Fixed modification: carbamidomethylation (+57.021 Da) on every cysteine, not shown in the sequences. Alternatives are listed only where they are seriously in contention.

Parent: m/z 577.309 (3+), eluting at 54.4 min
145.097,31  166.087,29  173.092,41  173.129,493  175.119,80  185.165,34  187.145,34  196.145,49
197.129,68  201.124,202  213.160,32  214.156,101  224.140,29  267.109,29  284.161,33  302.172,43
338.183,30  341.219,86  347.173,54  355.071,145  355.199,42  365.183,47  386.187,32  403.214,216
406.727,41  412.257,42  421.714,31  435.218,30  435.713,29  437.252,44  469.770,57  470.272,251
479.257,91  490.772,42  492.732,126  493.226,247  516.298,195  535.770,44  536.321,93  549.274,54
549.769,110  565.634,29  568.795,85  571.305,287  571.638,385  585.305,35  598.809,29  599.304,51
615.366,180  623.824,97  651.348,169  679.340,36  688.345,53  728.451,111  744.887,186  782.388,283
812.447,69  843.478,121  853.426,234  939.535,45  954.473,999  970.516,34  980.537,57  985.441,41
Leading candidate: QILEHEHDLVLPMR
Assignment confidence: 0.99
Modified residues: none | Molecular formula: C76H124N22O22S | Bonds covered: 10 of 13 | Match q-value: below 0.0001 | Measured neutral mass: 1728.905 Da | Order taken from the database: Q1-I2, H5-E6, P12-M13
Fragment assignments: 175.119: y1, 185.165: internal LV-CO, 213.160: internal LV, 214.156: a2, 224.140: b2-H2O, 267.109: internal EH, 386.187: y3-NH3, 403.214: y3, 435.218: b7-H2O²⁺, 435.713: b7-NH3²⁺, 490.772: y8²⁺, 492.732: b8-H2O²⁺, 493.226: b8-NH3²⁺, 516.298: y4, 549.274: b9-H2O²⁺, 549.769: b9-NH3²⁺, 571.305: p-H2O³⁺, 571.638: p-NH3³⁺, 598.809: b10-H2O²⁺, 599.304: b10-NH3²⁺, 615.366: y5, 623.824: y10²⁺, 679.340: y11-H2O²⁺, 688.345: y11²⁺, 728.451: y6, 744.887: y12²⁺, 843.478: y7, 980.537: y8, 985.441: b8-NH3

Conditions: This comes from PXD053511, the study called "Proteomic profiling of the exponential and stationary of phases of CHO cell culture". Source species: Cricetulus griseus. The sample: strain: CHO-K1GS (non-antibody producing); material: cell pellet; medium: CD FortiCHO with 4 mM L-glutamine; treatment: cycloheximide before harvest; dose: 100 µg/ml for 5 min; time: 96 h (exponential phase). Proteins were cut into peptides with trypsin. Data were collected with HCD fragmentation on Orbitrap Eclipse.